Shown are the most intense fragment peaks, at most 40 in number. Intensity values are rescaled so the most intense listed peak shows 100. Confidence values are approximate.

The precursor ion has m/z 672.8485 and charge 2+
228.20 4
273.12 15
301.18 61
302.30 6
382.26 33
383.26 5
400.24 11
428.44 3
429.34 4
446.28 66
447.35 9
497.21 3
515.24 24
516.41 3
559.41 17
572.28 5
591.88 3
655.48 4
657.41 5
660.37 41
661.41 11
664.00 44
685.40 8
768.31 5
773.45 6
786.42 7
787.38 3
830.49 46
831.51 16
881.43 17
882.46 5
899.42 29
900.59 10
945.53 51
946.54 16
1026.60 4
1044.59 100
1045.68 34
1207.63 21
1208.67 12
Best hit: HYVDGITIPSSR
Chance of being right: 99%
Modifications: none
Mass error: -0.7 ppm
Share of listed intensity explained: 97%
Peak labels:
ion	m/z
y4	446.28
y5	559.41
y6	660.37
y7	773.45
y8	830.49
y9	945.53
y10	1044.59
y11	1207.63
b2	301.18
b3	400.24
b4	515.24
b5	572.28
b6	685.40
b7	786.42
b8	899.42
y4-NH3	429.34
y10-H2O	1026.60
b3-H2O	382.26
b4-H2O	497.21
b7-H2O	768.31
b8-H2O	881.43
a2	273.12
a6	657.41
parent-H2O 2+	664.00
b3-H2O iso1	383.26
y4 iso1	447.35
b4 iso1	516.41
y6 iso1	661.41
b7 iso1	787.38
y8 iso1	831.51
b8-H2O iso1	882.46
b8 iso1	900.59
y9 iso1	946.54
y10 iso1	1045.68
y11 iso1	1208.67

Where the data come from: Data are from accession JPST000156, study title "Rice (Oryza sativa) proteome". This sample is of Oryza sativa origin. The peptides result from digestion with trypsin. Run on LTQ Orbitrap. Expect fragment mass errors of up to 0.5 m/z.